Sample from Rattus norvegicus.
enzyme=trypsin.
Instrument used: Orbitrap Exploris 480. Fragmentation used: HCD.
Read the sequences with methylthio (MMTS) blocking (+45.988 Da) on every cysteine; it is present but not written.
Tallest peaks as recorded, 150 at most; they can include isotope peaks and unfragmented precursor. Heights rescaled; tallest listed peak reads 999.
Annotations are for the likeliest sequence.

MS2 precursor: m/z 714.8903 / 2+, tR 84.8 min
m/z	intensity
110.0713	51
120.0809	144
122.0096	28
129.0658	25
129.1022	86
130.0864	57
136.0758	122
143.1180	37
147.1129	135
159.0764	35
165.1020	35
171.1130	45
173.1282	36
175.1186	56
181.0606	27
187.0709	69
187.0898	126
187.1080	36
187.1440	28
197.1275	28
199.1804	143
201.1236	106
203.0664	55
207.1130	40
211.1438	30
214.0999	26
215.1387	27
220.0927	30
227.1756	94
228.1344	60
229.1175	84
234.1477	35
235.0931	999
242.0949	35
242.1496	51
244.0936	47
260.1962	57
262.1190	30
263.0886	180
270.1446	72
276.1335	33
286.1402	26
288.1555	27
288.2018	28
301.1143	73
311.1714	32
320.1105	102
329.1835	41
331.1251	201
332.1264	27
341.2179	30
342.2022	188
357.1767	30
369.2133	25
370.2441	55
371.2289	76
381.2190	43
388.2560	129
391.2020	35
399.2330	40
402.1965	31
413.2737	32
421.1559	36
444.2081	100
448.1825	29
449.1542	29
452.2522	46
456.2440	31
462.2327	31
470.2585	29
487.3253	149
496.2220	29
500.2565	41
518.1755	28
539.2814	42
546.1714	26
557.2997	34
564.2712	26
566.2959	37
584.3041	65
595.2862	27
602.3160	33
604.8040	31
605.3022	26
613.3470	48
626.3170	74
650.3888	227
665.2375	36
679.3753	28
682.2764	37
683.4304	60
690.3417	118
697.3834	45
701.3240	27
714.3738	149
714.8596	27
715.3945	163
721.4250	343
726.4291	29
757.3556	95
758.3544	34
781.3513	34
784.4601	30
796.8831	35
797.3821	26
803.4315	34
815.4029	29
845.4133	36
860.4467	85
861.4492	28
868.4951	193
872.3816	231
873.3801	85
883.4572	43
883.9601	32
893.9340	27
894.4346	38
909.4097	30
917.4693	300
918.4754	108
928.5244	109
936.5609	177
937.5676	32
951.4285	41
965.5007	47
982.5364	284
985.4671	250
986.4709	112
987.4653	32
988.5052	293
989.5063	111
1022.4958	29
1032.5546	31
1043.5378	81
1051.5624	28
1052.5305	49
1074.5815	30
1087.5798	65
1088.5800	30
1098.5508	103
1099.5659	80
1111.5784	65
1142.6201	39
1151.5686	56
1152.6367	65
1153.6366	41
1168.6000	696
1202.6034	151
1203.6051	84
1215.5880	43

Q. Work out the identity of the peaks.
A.
y1+ +R: 175.1186
y2+ +L: 288.2018
y6+: 690.3417
y7+ +L: 803.4315
y8+ +G: 860.4467
y9+ +G: 917.4693
y10+ +A: 988.5052
y11+ +V: 1087.5798
y12+ +D: 1202.6034
b2+ +LL: 227.1756
b3+ +D: 342.2022
y3-H2O+: 399.2330
b8-H2O+: 721.4250
a2+: 199.1804
y8+ 13C: 861.4492
y9+ 13C: 918.4754
y10+ 13C: 989.5063
y11+ 13C: 1088.5800
y12+ 13C: 1203.6051

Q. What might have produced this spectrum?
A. LLDVAGGLGTDELR
Certainty: confident
Probably mixed in: CIGENFAYVQIK, charge 2, m/z 715.85; its peaks: y1+ 147.1129, y2+ 260.1962, b2+ 263.0886, b3+ 320.1105, y3+ 388.2560, b4+ 449.1542, y4+ 487.3253, y5+ 650.3888, y7+ 868.4951, y8+ 982.5364, y9+ 1111.5784, y10+ 1168.6000